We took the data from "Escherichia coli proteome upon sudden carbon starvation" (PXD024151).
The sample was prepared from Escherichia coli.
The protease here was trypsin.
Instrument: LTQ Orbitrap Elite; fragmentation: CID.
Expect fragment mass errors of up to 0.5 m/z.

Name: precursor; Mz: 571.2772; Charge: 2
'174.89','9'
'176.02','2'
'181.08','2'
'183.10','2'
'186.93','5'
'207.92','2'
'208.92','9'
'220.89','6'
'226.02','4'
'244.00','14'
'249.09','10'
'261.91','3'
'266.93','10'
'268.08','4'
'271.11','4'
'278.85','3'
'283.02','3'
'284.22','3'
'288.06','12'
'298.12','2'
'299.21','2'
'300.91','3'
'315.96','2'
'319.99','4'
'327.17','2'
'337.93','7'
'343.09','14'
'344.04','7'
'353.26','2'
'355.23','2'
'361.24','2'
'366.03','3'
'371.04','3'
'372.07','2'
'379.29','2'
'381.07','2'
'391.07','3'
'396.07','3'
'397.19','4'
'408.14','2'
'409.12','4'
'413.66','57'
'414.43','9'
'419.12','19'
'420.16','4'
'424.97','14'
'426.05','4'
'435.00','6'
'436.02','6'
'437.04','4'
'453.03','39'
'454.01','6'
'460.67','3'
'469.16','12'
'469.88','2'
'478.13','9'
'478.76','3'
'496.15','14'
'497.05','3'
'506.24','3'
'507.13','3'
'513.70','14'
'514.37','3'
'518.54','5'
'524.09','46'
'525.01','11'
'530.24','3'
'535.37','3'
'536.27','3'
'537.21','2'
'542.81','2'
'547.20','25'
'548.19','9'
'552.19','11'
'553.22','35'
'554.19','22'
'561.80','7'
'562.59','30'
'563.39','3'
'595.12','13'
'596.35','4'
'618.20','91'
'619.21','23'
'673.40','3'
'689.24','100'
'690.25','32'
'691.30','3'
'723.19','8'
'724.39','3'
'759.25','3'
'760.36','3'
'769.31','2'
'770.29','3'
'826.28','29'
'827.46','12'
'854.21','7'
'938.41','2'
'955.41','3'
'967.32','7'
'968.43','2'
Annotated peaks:
y1+ +R: 174.89
y2+ +L: 288.06
y3+ +M: 419.12
y4+ +Q: 547.20
y5+ +A: 618.20
y6+ +A: 689.24
y7+ +H: 826.28
y7++: 413.66
y8+ +E: 955.41
y8++: 478.13
y9++ +A: 513.70
b2+ +DA: 186.93
b3+ +E: 315.96
b4+ +H: 453.03
b5+ +A: 524.09
b6+ +A: 595.12
b7+ +Q: 723.19
b8+ +M: 854.21
b9+ +L: 967.32
y8-H2O++: 469.16
b4-H2O+: 435.00
a4+: 424.97
prec-H2O++: 562.59
y3+ isotope: 420.16
b4+ isotope: 454.01
b5+ isotope: 525.01
y4+ isotope: 548.19
y5+ isotope: 619.21
y6+ isotope: 690.25
b7+ isotope: 724.39
y7+ isotope: 827.46
b9+ isotope: 968.43
Best hit: DAEHAAQMLR
Confidence: 99%
Theoretical neutral mass: 1140.5346 Da
Bonds covered: 9 of 9
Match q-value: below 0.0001
Neutral mass: 1140.540 Da
Order not fixed by the main ion series: none